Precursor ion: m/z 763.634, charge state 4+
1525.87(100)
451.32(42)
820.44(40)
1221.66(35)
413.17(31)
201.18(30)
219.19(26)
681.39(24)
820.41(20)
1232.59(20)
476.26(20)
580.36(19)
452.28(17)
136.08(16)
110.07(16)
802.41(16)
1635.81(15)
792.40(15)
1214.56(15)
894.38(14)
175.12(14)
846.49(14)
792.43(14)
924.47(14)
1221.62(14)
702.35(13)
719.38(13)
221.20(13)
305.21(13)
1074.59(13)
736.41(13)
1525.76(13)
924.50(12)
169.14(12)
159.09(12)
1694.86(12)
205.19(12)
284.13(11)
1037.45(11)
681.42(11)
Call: (+304.21)-GNWGTPADEIAPVTEEGVNETEK(+304.21) - probable
Molecular formula: C118[13C]14H207N33[15N]2O47 | Monoisotopic mass: 3050.5294 Da | Intensity explained: 35% | Stretches of unproven order: G1-G4, P6-E9, I10-A11, P12-V18, N19-E20
Identified fragments:
imm. W 159.09
internal-PADE 413.17
y1 451.32
y2 580.36
y3 681.42
b4-NH3 702.35
b4 719.38
y4-H2O 792.43
b5-H2O 802.41
b5 820.44
y5 924.50
b9-H2O 1214.56
b9 1232.59
y12 1635.81

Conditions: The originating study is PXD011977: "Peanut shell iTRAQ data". Source organism: Arachis hypogaea. Cleavage enzyme: trypsin. The peptides were measured on TripleTOF 5600.